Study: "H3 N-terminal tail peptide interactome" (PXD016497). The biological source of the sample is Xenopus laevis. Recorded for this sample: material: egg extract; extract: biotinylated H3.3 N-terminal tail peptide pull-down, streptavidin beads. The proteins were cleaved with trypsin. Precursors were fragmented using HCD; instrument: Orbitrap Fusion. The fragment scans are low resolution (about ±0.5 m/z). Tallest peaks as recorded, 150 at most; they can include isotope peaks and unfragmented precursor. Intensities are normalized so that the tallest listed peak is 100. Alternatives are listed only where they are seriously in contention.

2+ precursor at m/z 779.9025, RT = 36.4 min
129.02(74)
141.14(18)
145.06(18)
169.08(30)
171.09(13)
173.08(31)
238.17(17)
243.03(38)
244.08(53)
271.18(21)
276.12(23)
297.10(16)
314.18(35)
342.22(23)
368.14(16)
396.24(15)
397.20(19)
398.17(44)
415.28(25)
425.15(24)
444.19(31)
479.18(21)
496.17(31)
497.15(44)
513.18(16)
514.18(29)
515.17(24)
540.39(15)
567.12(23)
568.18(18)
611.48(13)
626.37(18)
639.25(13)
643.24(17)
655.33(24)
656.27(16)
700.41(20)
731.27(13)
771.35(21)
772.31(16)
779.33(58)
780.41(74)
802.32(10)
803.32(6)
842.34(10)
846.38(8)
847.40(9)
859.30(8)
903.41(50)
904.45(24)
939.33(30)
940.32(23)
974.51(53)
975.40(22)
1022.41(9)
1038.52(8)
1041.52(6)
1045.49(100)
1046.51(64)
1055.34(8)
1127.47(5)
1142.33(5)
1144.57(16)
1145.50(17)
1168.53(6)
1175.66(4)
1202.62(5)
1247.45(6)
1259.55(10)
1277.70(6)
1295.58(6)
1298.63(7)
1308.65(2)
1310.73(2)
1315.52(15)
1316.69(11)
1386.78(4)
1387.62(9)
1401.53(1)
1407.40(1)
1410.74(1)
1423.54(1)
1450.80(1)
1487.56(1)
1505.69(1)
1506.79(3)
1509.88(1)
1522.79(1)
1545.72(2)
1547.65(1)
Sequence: TAAGNVAAGAAQNAFKP (almost certain)
Modified residues: none
Chemical formula: C67H107N21O22
Monoisotopic mass: 1557.7900 Da
Explained intensity: 41%
Source protein: Secretory carrier-associated membrane protein (scamp3.L, Q6DDF8)
Order not shown by the fragments: T1-A2, A3-N5, A10-A14, F15-P17
Interpreted peaks:
y8: 846.38
y9: 903.41
y10: 974.51
y11: 1045.49
y12: 1144.57
y15: 1386.78
b2: 173.08
b5: 415.28
b6: 514.18
b14: 1168.53
y4-H2O: 444.19
y12-NH3: 1127.47
b5-H2O: 397.20
b5-NH3: 398.17
b6-H2O: 496.17
b6-NH3: 497.15
b8-NH3: 639.25
a2: 145.06
y2 or b3: 244.08
b15 or y14: 1315.52
y9 M+1: 904.45
y10 M+1: 975.40
y11 M+1: 1046.51